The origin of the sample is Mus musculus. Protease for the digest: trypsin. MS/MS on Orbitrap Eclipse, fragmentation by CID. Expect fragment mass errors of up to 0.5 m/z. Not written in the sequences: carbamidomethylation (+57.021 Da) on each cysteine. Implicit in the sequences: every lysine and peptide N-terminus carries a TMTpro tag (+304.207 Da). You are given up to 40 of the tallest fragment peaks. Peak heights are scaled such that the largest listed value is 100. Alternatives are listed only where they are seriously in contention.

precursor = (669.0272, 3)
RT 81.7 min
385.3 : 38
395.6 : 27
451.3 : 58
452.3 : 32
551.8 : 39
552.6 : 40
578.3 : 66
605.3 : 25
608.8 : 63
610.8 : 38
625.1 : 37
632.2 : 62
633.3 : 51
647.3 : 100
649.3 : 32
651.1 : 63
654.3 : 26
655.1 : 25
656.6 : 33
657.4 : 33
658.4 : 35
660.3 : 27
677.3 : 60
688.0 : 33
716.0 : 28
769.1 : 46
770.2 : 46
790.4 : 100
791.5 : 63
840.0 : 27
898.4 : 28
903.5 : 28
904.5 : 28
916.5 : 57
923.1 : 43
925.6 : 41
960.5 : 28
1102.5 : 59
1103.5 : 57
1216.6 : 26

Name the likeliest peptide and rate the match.
SADVIIGFEHGTAVER (confidence 99%)

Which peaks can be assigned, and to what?
b5 at 790.4, b3 at 578.3, y11++ at 608.8, b5 isotope at 791.5, y6 at 632.2, b4 at 677.3, y10 at 1102.5, y7 at 769.1, y10++ at 551.8, y8 at 898.4, b6 at 903.5, b7 at 960.5, b11++ at 716.0, b5++ at 395.6, b4-NH3 at 660.3

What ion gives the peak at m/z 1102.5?
What appears at m/z 1102.5 is y10, namely the last 10 residues (GFEHGTAVER), charge 1+.

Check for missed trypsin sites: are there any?
No missed cleavages.